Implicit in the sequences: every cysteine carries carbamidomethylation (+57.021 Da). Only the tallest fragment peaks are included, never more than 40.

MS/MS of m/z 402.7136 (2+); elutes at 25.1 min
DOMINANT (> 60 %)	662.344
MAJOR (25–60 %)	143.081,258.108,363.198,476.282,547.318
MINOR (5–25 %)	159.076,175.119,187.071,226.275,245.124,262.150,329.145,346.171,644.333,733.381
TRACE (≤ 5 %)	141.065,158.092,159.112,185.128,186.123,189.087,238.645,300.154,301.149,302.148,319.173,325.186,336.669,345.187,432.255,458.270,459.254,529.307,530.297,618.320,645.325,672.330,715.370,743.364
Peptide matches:
1. AADALTSR, probability 99%
PTMs: none
Elemental formula: C32H57N11O13
Precursor mass error: -1.3 ppm
Cleavages seen: 7 of 7
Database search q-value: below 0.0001
Neutral mass: 803.413 Da
Peaks accounted for:
b2	143.08
y1-NH3	158.09
internal AD-CO	159.08
y1	175.12
internal AL	185.13
internal AD	187.07
internal TS	189.09
y4++	238.65
y2-NH3	245.12
b3	258.11
y2	262.15
internal DAL	300.15
a4	301.15
b4	329.15
y3-H2O	345.19
y3-NH3	346.17
y3	363.20
y4-H2O	458.27
y4-NH3	459.25
y4	476.28
y5-H2O	529.31
y5-NH3	530.30
y5	547.32
y6-H2O	644.33
y6-NH3	645.33
y6	662.34
y7-H2O	715.37
y7	733.38

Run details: The study's record names Synechocystis sp. PCC 6803 and Chlamydomonas reinhardtii. Sample conditions: extract: co-immunoprecipitation eluate, in-gel trypsin digest. Proteolysis was carried out with trypsin. Frag. method: HCD.